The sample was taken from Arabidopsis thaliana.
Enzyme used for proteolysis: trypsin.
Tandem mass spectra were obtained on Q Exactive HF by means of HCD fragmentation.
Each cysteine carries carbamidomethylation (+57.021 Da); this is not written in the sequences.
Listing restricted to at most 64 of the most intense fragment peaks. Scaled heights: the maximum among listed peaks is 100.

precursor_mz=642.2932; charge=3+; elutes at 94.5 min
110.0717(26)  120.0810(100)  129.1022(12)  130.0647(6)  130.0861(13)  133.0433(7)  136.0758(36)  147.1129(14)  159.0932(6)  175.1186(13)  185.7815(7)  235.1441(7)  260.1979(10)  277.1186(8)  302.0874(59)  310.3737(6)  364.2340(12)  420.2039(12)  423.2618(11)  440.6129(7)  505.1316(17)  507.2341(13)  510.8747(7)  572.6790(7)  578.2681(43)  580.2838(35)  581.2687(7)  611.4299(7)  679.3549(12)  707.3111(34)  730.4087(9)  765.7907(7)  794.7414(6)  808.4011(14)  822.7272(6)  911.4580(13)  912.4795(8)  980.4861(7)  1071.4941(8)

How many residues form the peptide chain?
The peptide has 16 residues.

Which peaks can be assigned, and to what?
[(110.0717, "immonium H"), (120.0810, "immonium F"), (133.0433, "immonium C(cam)"), (175.1186, "y1"), (277.1186, "int(FE)"), (364.2340, "b3"), (420.2039, "y3"), (507.2341, "y4"), (578.2681, "y5"), (707.3111, "y6"), (911.4580, "b8"), (1071.4941, "b9")]

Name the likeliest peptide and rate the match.
ILHIDFGDCFEASMNR (0.99)